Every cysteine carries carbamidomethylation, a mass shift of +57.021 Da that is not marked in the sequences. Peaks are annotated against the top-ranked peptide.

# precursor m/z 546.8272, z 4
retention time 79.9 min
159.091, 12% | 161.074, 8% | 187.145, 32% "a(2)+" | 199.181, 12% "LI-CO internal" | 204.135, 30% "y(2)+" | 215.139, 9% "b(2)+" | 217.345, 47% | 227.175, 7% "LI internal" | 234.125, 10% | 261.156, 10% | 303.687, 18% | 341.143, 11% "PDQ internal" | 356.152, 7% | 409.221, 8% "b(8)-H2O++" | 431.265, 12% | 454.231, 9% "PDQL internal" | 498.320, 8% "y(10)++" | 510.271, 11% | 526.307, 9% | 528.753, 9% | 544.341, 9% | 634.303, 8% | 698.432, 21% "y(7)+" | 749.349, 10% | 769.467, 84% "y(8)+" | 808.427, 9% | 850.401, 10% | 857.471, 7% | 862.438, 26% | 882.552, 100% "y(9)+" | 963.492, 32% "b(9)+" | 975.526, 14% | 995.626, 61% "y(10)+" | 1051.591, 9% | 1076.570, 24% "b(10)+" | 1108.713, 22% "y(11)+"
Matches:
#1 ITTGLHPDQLIILAARPAVGK	probable
Mods: none; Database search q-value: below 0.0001; From protein: Replicative DNA helicase (dnaB, A0AAX1K1S2); Position in protein: 196-216

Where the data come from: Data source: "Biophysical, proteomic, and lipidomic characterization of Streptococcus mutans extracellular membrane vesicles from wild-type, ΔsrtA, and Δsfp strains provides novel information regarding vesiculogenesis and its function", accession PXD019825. In terms of species, the sample is from Streptococcus mutans serotype C. Sample details: material: cytoplasmic membrane; medium: Terleckyj defined medium; genotype: wild type. Proteolytic enzyme: trypsin. These spectra were measured on Q Exactive HF.